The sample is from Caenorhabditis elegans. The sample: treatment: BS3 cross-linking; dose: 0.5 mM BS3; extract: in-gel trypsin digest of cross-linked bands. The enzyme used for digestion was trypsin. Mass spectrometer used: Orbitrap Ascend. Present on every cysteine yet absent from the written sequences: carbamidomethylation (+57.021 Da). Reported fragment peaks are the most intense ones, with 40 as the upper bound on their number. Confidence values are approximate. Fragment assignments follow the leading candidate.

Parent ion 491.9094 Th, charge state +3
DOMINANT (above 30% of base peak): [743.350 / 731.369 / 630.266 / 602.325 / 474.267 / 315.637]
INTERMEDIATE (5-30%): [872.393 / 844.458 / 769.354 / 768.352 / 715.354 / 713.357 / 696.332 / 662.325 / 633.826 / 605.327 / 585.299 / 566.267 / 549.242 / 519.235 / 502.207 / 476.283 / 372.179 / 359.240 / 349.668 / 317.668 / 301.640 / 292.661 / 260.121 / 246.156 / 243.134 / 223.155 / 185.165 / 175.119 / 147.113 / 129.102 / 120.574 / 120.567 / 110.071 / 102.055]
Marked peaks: 102.055 is imm(E), 175.119 is y1, 243.134 is internal LE, 246.156 is y2, 292.661 is y5-H2O++, 315.637 is b5++, 359.240 is y3, 372.179 is b6++, 474.267 is y4, 502.207 is b4, 549.242 is b9-H2O++, 566.267 is b5-CH4SO, 585.299 is y5-NH3, 602.325 is y5, 630.266 is b5, 713.357 is y6-H2O, 715.354 is a6, 731.369 is y6, 743.350 is b6, 844.458 is y7, 872.393 is b7
Top candidate: [Delta:H(2)C(2)]-DRM[Oxidation]GQLEQDIAR
Confidence: fairly high, 85%
Mods: an acetaldehyde adduct on the N-terminus and oxidation on M3
Monoisotopic mass: 1472.7042 Da
Explained intensity: 71%
Bonds covered: 8 of 11
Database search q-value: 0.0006
Protein match: Chromosome condensation protein dpy-27 (dpy-27, P48996)
Protein's organism: Caenorhabditis elegans
Neutral mass: 1472.706 Da